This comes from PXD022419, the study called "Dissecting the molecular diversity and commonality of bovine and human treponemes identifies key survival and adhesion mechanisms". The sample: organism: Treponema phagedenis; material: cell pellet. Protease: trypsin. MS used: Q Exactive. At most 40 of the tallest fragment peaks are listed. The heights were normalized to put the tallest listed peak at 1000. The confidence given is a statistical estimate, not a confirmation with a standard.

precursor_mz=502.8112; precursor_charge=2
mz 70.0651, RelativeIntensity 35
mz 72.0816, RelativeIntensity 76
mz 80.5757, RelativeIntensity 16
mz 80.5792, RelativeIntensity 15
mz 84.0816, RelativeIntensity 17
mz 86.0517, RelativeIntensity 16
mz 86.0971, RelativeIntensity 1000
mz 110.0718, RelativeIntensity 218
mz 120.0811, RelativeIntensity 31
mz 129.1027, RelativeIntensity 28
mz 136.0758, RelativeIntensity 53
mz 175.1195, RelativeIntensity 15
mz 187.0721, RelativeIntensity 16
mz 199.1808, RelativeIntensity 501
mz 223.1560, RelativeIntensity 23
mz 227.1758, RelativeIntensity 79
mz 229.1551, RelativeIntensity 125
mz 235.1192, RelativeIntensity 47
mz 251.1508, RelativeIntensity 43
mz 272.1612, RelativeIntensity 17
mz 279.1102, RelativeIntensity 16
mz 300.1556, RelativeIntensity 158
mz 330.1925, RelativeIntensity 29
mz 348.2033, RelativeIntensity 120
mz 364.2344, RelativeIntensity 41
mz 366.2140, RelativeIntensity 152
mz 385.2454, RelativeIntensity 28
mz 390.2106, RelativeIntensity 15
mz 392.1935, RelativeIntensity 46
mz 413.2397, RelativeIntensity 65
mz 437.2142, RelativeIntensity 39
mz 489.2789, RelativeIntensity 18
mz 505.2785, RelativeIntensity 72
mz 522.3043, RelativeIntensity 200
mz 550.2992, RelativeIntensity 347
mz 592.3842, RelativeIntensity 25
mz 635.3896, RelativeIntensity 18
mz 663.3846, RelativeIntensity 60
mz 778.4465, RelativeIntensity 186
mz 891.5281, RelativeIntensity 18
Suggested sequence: IIGELIHPI (low, 50%); ILGELIHPI (low, 50%)
Precursor neutral mass: 1003.608 Da
Annotation (top candidate): y2 (229.1551); y3 (366.2140); y5 (592.3842); y7 (778.4465); y8 (891.5281); b2 (227.1758); b4 (413.2397); y3-H2O (348.2033); a2 (199.1808); a4 (385.2454); internal-GE (187.0721); internal-IH-CO (223.1560); internal-HP (235.1192); internal-IH (251.1508); internal-IGE (300.1556); internal-LIH (364.2344); Imm-P (70.0651); Imm-L/I (86.0971); Imm-H (110.0718)